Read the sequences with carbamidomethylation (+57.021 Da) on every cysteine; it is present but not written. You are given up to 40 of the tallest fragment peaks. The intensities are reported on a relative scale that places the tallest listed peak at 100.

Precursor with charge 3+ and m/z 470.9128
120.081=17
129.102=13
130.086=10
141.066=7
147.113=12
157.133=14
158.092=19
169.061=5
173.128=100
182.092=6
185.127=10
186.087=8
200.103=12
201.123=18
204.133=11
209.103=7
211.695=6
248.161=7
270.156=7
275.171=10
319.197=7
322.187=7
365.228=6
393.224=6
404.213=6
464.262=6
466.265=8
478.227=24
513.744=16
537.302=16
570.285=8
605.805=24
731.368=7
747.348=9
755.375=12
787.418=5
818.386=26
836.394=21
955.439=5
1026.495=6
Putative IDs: {"SLALAHADIDEAGK": "99%"}
Mods: none
Theoretical neutral mass: 1409.7151 Da
Error: +1.1 ppm
Intensity explained: 65%
Bond coverage: 10 of 13
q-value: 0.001
Cleavage: one end was not made by the enzyme
Order not shown by the fragments: S1-L2, D8-D10
Annotated peaks:
y1	147.113
y2	204.133
y3	275.171
y4	404.213
y7	747.348
y8	818.386
y9	955.439
y9++	478.227
y10	1026.495
y10++	513.744
y11++	570.285
y12++	605.805
b2	201.123
y1-H2O	129.102
y1-NH3	130.086
a2	173.128
int(LA-CO)	157.133
int(LA)	185.127
int(AH)	209.103
int(LAH)	322.187
int(ALAH)	393.224

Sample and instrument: The sample derives from Arabidopsis thaliana. Conditions of this sample: strain: Col-0; genotype: wild type; material: thylakoid grana fraction. The protease here was trypsin. Mass spectrometer: Q Exactive. Fragmentation method: HCD.